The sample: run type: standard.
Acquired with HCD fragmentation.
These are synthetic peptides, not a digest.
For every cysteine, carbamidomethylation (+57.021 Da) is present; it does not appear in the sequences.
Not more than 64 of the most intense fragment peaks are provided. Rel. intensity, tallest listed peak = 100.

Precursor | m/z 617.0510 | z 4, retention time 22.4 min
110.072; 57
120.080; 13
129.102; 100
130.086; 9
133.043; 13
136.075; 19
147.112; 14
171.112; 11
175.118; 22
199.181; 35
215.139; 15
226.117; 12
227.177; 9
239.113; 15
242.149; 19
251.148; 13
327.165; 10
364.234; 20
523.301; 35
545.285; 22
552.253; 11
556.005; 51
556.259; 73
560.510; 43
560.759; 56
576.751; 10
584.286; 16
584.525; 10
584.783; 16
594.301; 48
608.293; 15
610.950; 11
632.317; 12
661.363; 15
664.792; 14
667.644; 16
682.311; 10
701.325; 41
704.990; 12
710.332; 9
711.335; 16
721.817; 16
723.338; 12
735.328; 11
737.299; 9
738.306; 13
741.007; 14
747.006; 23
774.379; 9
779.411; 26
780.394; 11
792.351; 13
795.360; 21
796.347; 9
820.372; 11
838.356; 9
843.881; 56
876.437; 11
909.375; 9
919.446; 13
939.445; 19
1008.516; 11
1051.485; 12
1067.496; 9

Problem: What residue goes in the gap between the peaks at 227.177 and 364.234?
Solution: Observed 137.057, residue mass 137.059, matched to histidine (H).

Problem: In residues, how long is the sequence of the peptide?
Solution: A total of 21 residues.

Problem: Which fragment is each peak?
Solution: y1 +R 175.118 | y5 594.301 | y7 +GK 779.411 | y8 +C 939.445 | y9 +Q 1067.496 | y10^2+ +T 584.783 | y11^2+ +C 664.792 | y12^2+ +N 721.817 | y13^2+ +F 795.360 | y17^3+ 667.644 | y18^2+ +T 1051.485 | y18^3+ 701.325 | y19^3+ +H 747.006 | y19^4+ 560.510 | b2 +II 227.177 | b3 +H 364.234 | b14^2+ 843.881 | a2 199.181 | imm. H 110.072 | imm. F 120.080 | imm. C(cam) 133.043 | y19^4+ isotope 560.759

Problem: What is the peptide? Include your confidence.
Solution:
- IIHTGEKPFNCTQCGKAFNSR [0.99]